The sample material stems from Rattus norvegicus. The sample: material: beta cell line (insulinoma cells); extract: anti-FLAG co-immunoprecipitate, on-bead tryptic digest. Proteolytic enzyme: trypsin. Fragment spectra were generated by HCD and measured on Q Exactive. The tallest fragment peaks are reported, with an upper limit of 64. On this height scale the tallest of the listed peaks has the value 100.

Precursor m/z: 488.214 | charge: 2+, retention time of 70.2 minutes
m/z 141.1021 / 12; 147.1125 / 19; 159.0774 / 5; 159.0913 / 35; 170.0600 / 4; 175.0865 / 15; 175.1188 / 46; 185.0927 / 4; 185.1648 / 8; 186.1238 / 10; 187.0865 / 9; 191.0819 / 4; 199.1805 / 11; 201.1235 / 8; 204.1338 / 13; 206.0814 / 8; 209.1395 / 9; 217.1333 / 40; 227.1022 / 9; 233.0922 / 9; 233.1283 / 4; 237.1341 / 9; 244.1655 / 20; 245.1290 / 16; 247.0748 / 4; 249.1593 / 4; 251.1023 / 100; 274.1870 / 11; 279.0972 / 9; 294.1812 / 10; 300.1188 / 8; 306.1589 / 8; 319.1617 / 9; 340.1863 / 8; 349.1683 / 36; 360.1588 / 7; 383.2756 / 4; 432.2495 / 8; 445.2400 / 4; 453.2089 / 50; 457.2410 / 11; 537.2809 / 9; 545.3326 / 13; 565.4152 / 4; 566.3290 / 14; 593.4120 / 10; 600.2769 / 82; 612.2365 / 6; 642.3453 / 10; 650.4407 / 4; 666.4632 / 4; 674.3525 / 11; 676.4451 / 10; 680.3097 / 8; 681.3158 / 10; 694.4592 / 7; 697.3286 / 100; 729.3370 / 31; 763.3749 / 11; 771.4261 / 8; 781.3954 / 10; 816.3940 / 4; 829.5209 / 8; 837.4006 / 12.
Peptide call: DYPFYDR
Posterior probability: 85%
Other candidates: none
Chemical formula: C46H58N10O14; Cleavages seen: 4 of 6; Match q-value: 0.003; Source protein: RNA-binding protein 15 (Rbm15, M0R3Z8); Protein positions: 331-337; Protein's organism: Rattus norvegicus; Neutral mass: 974.413 Da; Residues the ladder does not order: D1-Y2, Y5-D6
Ions assigned: 175.1188: y1 | 453.2089: y3 | 600.2769: y4 | 697.3286: y5 | 349.1683: y5²⁺ | 279.0972: b2 | 680.3097: y5-NH3 | 251.1023: a2 | 217.1333: PF-CO internal | 245.1290: PF internal